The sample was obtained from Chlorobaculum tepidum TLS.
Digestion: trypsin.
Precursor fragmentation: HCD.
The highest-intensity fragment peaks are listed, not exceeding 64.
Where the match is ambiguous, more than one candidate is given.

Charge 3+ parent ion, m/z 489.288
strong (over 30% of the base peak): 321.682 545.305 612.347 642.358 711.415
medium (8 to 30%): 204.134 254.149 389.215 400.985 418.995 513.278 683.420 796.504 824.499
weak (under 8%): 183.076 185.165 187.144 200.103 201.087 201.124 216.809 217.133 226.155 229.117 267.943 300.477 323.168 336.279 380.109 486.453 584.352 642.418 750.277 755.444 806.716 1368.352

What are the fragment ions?
389.215 y(3)
545.305 y(5)
642.358 y(6)
321.682 y(6)^2
755.444 y(7)
513.278 b(4)
612.347 b(5)
711.415 b(6)
824.499 b(7)
584.352 a(5)
683.420 a(6)
796.504 a(7)
201.124 internal-EV-28
229.117 internal-EV
254.149 internal-PGV

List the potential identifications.
NRIEVVLPGVVDR (confidence 0.99)

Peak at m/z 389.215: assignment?
The peak at m/z 389.215 is the ion y(3), which here means the last 3 residues (VDR), charge 1+.

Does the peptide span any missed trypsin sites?
Count: 1. Location: after R2.

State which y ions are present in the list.
y3, y5, y6 and y7.

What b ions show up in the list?
b4, b5, b6 and b7.